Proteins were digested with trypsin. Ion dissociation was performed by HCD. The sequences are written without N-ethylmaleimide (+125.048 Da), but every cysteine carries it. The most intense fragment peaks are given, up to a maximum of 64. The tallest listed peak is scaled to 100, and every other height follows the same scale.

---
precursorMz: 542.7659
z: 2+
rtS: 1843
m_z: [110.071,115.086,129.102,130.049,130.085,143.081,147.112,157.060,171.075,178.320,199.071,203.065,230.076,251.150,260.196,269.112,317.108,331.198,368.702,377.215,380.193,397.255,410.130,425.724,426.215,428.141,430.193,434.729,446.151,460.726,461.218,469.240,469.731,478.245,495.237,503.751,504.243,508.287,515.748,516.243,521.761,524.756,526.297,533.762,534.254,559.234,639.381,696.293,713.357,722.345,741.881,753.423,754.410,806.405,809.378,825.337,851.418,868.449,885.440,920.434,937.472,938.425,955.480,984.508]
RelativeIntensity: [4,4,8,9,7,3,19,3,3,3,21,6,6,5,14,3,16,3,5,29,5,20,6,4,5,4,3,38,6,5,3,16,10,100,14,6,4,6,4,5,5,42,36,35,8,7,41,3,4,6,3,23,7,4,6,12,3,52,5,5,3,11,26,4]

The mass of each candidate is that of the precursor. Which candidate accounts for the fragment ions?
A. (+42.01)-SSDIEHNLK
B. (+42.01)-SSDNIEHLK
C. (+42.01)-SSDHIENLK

Option B: (+42.01)-SSDNIEHLK.

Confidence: 0.99
Fragment annotation:
m/z 147.112: y1
m/z 260.196: y2
m/z 397.255: y3
m/z 526.297: y4
m/z 639.381: y5
m/z 753.423: y6
m/z 377.215: y6²⁺
m/z 868.449: y7
m/z 434.729: y7²⁺
m/z 955.480: y8
m/z 478.245: y8²⁺
m/z 130.049: b1
m/z 446.151: b4
m/z 559.234: b5
m/z 825.337: b7
m/z 938.425: b8
m/z 129.102: y1-H2O
m/z 130.085: y1-NH3
m/z 508.287: y4-H2O
m/z 368.702: y6-NH3²⁺
m/z 851.418: y7-NH3
m/z 425.724: y7-H2O²⁺
m/z 426.215: y7-NH3²⁺
m/z 937.472: y8-H2O
m/z 469.240: y8-H2O²⁺
m/z 469.731: y8-NH3²⁺
m/z 199.071: b2-H2O
m/z 428.141: b4-H2O
m/z 533.762: precursor-H2O²⁺
m/z 534.254: precursor-NH3²⁺
m/z 203.065: internal-SD
m/z 230.076: internal-DN
m/z 251.150: internal-HL
m/z 317.108: internal-SDN
m/z 380.193: internal-IEH
m/z 430.193: internal-SDNI
m/z 110.071: imm H